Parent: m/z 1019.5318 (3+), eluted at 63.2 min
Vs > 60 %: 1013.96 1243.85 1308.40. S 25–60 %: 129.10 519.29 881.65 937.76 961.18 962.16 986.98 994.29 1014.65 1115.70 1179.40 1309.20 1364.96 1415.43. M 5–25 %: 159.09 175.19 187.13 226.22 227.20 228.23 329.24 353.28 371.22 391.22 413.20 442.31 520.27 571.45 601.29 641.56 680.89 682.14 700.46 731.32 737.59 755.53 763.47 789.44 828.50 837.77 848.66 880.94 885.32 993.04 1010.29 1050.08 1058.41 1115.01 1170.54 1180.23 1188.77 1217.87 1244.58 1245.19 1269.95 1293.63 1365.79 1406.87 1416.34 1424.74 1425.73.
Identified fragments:
y_1: 175.19
y_4: 519.29
y_13(2+): 680.89
y_14(2+): 737.59
y_16(2+): 837.77
y_17(2+): 880.94
y_18(2+): 937.76
y_19(2+): 994.29
y_20(2+): 1058.41
y_21(2+): 1115.01
y_22(2+): 1179.40
y_23(2+): 1243.85
y_24(2+): 1308.40
y_25(2+): 1364.96
y_26(2+): 1415.43
y_27(3+): 986.98
b_2: 228.23
b_3: 329.24
b_4: 442.31
b_5: 571.45
b_6: 700.46
b_7: 828.50
b_24(2+): 1269.95
precursor-H2O(3+): 1013.96
imm. W: 159.09
y_4 iso1: 520.27
Proposed peptides: {"VKTLEEQNQLLSAELGGLRAQSGDASWR": "99%"}
Theoretical neutral mass: 3055.5687 Da
Precursor mass error: +1.6 ppm
Bond coverage: 16 of 27
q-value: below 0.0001
Organism: Mus musculus
Precursor neutral mass: 3055.574 Da

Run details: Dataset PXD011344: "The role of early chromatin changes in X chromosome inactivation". Species sampled: Mus musculus. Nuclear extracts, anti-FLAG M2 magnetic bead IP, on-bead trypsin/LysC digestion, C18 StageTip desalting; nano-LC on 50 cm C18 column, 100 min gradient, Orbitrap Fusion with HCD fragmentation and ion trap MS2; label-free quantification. Sample conditions: strain: TX1072 female embryonic stem cell line or derived clone; material: embryonic stem cell nuclear extract; extract: anti-FLAG immunoprecipitation, on-bead digest. The digest was prepared with trypsin. Mass spectrometer Orbitrap Fusion, fragmentation HCD. The fragment scans are low resolution (about ±0.5 m/z).